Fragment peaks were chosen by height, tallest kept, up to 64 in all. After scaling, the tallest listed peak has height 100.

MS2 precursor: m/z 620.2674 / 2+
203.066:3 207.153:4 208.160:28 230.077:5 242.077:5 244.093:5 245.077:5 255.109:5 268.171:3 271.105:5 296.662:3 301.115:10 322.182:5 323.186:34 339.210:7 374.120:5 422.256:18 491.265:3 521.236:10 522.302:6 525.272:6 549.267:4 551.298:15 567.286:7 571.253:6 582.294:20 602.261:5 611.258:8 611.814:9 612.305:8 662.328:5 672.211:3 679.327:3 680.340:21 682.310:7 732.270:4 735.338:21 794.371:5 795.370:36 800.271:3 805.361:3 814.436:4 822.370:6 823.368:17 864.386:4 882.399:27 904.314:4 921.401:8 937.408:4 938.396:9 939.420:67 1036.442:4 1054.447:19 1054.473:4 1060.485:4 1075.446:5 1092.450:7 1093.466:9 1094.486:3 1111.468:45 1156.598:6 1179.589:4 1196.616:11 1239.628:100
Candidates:
- GAGDGSDEEVDGK(+4.03), 99%
Calculated mass: 1238.5201 Da; Precursor mass error: +0.2 ppm; Share of listed intensity explained: 51%; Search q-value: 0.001; Source protein: Myosin-9 (MYH9, P35579); Taxon: Homo sapiens
Marked peaks: int SD = 203.066 | y2 = 208.160 | int GDG = 230.077 | int AGD = 244.093 | int DE = 245.077 | b4 = 301.115 | y3 = 323.186 | int DEE = 374.120 | y4 = 422.256 | y5 = 551.298 | precursor-H2O^2 = 611.258 | y6-H2O = 662.328 | y6 = 680.340 | y7 = 795.370 | b9-H2O = 800.271 | y8-H2O = 864.386 | y8 = 882.399 | y9 = 939.420 | y10-H2O = 1036.442 | y10 = 1054.447 | y11-H2O = 1093.466 | y11 = 1111.468

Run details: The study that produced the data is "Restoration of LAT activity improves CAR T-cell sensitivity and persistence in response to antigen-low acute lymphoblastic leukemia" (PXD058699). The sample was obtained from Homo sapiens. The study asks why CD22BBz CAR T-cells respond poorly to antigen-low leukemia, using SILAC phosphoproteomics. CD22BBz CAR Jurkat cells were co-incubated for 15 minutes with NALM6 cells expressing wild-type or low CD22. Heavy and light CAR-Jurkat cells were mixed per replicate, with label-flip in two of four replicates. Digestion of the proteins employed trypsin. Data were collected on Q Exactive HF-X. The peak lists were processed by MaxQuant, which moves fragments of known charge to their 1+ m/z.